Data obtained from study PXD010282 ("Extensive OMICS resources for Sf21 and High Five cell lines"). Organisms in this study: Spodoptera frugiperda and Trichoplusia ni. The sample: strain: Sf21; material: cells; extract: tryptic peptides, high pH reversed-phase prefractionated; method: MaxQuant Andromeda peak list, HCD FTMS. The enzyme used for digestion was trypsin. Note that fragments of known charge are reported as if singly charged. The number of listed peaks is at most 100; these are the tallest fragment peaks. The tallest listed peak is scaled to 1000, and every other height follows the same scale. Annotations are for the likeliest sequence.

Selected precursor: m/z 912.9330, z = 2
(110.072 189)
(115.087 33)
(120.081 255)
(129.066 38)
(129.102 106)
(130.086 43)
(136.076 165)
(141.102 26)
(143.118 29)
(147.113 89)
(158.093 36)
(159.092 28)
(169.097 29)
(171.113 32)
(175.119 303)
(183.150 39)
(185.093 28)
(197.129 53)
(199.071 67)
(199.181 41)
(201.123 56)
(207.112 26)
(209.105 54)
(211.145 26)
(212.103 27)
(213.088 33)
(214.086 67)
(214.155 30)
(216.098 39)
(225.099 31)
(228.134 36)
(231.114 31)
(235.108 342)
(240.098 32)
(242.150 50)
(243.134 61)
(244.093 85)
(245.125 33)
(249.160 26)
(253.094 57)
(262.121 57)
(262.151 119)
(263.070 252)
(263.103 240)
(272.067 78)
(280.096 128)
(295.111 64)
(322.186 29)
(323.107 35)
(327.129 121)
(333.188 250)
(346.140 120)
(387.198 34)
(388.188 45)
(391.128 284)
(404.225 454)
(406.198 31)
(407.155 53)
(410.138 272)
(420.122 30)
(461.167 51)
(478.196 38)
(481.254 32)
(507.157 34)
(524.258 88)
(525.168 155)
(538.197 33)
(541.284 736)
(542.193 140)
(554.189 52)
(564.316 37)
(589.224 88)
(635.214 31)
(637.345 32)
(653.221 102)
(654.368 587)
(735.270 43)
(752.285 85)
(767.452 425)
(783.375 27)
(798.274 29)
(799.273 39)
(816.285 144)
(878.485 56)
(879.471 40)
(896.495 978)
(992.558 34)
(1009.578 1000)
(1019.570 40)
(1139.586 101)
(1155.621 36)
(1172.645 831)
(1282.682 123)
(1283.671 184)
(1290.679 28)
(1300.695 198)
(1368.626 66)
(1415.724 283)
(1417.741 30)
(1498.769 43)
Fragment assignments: y1 +R = 175.119 | y2 +S = 262.151 | y3 +A = 333.188 | y4 +A = 404.225 | y5 +H = 541.284 | y6 +I = 654.368 | y7 +I = 767.452 | y8 +E = 896.495 | y9 +I = 1009.578 | y10 +Y = 1172.645 | y11 +Q = 1300.695 | y12 +D = 1415.724 | b2 +DF = 263.103 | b3 +M(ox) = 410.138 | b4 +D = 525.168 | b5 +Q = 653.221 | b6 +Y = 816.285 | y1-NH3 = 158.093 | y2-NH3 = 245.125 | y4-NH3 = 387.198 | y5-NH3 = 524.258 | y6-NH3 = 637.345 | y8-H2O = 878.485 | y8-NH3 = 879.471 | y9-NH3 = 992.558 | y10-NH3 = 1155.621 | y11-H2O = 1282.682 | y11-NH3 = 1283.671 | y13-CH4SO = 1498.769 | b3-CH4SO = 346.140 | b4-CH4SO = 461.167 | b4-H2O = 507.157 | b5-CH4SO = 589.224 | b5-H2O = 635.214 | b6-CH4SO = 752.285 | b6-H2O = 798.274 | a2 = 235.108 | HA internal = 209.105 | DQ-CO internal = 216.098 | IE internal = 243.134 | DQ internal = 244.093 | M(ox)D internal = 263.070 | FM(ox) internal = 295.111 | IHA internal = 322.186 | YIE-H2O internal = 388.188 | M(ox)DQ internal = 391.128 | YIE internal = 406.198 | DQY internal = 407.155 | FM(ox)DQ internal = 538.197 | M(ox)DQY internal = 554.189 | immonium H = 110.072 | immonium F = 120.081 | immonium Y = 136.076
Leading candidate: DFM(ox)DQYIEIIHAASR (prob. 99%)
Modified residues: oxidation on M3
Molecular formula: C80H121N21O26S
Backbone bonds with an ion: 13 of 14
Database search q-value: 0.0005
Observed mass: 1823.851 Da